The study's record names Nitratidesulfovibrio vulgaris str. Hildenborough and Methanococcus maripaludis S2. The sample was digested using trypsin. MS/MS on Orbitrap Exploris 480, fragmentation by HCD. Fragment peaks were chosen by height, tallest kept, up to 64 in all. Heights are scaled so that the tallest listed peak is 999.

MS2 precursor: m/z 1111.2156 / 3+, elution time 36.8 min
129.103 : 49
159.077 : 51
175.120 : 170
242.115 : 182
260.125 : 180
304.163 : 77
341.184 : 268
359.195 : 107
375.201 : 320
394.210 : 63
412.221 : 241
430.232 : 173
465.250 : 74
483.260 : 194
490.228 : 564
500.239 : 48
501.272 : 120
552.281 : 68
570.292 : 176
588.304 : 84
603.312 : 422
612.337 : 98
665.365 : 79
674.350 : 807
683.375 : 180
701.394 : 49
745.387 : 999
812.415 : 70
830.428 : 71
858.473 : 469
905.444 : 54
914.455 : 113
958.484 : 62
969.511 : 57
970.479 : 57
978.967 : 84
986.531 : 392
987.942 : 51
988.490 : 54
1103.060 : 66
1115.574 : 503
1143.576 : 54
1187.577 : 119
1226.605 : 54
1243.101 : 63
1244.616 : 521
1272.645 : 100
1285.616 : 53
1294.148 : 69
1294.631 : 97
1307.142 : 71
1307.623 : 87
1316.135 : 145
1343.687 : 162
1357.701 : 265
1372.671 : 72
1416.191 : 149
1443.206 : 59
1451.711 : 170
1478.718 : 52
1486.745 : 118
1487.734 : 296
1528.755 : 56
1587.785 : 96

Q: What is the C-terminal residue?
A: Arginine, symbol R.

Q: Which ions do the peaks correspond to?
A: 175.12 (y1), 304.16 (y2), 375.20 (y3), 490.23 (y4), 603.31 (y5), 674.35 (y6), 745.39 (y7), 858.47 (y8), 986.53 (y9), 1115.57 (y10), 1244.62 (y11), 1357.70 (y12), 1486.75 (y13), 1587.79 (y14), 1187.58 (y22^2), 1316.14 (y24^2), 1372.67 (y25^2), 1416.19 (y26^2), 1451.71 (y27^2), 159.08 (b2), 260.13 (b3), 359.20 (b4), 430.23 (b5), 501.27 (b6), 588.30 (b7), 830.43 (b9), 958.48 (b10), 1272.65 (b13), 1343.69 (b14), 1528.76 (b16), 969.51 (y9-17), 1226.61 (y11-18), 1243.10 (y23-17^2), 1307.62 (y24-17^2), 1478.72 (y28-17^2), 242.12 (b3-18), 341.18 (b4-18), 412.22 (b5-18), 483.26 (b6-18), 570.29 (b7-18), 683.38 (b8-18), 812.42 (b9-18), 978.97 (b20-18^2), 1285.62 (b25-17^2), 500.24 (int. LEEQ)

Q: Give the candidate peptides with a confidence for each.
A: SATVAASIEQGKEAGQDTTELEEQLAALDAER
Reliability: secure, 99%

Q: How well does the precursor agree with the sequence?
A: By calculation the m/z is 1111.2094, which means an error of +5.6 ppm.

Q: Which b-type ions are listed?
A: b2, b3, b4, b5, b6, b7, b9, b10, b13, b14 and b16.

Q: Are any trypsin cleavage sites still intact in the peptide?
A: Count: 1. Location: after K12.